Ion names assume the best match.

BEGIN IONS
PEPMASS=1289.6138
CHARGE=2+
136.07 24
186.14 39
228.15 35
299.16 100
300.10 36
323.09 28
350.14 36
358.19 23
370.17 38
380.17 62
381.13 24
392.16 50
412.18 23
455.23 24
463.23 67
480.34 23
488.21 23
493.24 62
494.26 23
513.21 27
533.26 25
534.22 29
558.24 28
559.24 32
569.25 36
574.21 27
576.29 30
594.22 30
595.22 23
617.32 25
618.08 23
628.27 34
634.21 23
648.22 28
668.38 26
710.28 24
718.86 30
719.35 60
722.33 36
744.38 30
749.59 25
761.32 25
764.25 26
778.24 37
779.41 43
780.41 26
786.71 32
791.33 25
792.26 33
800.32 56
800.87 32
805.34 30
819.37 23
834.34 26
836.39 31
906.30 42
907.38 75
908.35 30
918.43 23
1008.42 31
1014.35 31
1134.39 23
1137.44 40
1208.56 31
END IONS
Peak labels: b2 186.14, b3 323.09, b4 380.17, b5 493.24, b6 594.22, b8 779.41, b9 836.39, b10 907.38, b11 1008.42, b12 1137.44, b12++ 569.25, b13 1208.56, b15++ 718.86, b16++ 800.32, b6-H2O 576.29, b7-NH3 634.21, b8-H2O 761.32, b9-NH3 819.37, immonium Y 136.07, b5 isotope 494.26, b8 isotope 780.41, b10 isotope 908.35
Peptide matches:
1) ANHGITGQGATEANNYIDYAINALS (high, 99%)
Modified residues: none | Theoretical neutral mass: 2577.2096 Da | Precursor mass error: +1.4 ppm | Bond coverage: 13 of 24 | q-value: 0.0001

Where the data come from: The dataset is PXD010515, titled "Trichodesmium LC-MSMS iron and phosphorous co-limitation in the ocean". organism=Trichodesmium erythraeum IMS101. Conditions of this sample: strain: IMS101. Peptides were generated by digestion with trypsin. Acquisition was done on Orbitrap Fusion. Expect fragment mass errors of up to 0.5 m/z.